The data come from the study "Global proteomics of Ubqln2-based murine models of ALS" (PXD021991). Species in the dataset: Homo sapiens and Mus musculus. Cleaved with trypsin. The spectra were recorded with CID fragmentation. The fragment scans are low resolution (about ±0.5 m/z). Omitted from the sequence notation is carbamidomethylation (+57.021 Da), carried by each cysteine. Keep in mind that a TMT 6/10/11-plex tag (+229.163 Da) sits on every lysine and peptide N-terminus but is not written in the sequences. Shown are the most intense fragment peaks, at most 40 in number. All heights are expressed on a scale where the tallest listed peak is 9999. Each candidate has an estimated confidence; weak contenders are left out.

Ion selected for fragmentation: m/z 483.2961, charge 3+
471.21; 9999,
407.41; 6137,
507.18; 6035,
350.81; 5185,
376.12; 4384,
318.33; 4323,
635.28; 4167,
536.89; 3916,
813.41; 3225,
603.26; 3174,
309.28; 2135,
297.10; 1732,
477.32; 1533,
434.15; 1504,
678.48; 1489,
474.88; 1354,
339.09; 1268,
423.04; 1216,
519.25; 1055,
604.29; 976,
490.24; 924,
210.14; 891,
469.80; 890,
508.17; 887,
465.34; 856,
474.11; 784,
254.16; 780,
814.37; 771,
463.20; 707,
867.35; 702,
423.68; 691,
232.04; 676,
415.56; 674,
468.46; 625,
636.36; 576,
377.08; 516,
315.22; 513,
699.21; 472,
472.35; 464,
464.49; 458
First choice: LPYPLQMK, good
Modifications: only the fixed ones | Elemental formula: C63[13C]8H116N12[15N]2O15S | Mass error: -0.7 ppm | Share of listed intensity explained: 75% | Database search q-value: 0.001 | Residues the ladder does not order: L1-Y3
Labelled peaks:
y1 +K	376.12
y2 +M	507.18
y2²⁺	254.16
y3 +Q	635.28
y3²⁺	318.33
y5²⁺ +PL	423.04
b3 +LPY	603.26
b4²⁺ +P	350.81
b5 +L	813.41
b5²⁺	407.41
b6²⁺ +Q	471.21
b7²⁺ +M	536.89
y2-NH3	490.24
a1	315.22
precursor-H2O³⁺	477.32
y1 iso1	377.08
y2 iso1	508.17
b3 iso1	604.29
y3 iso1	636.36
b5 iso1	814.37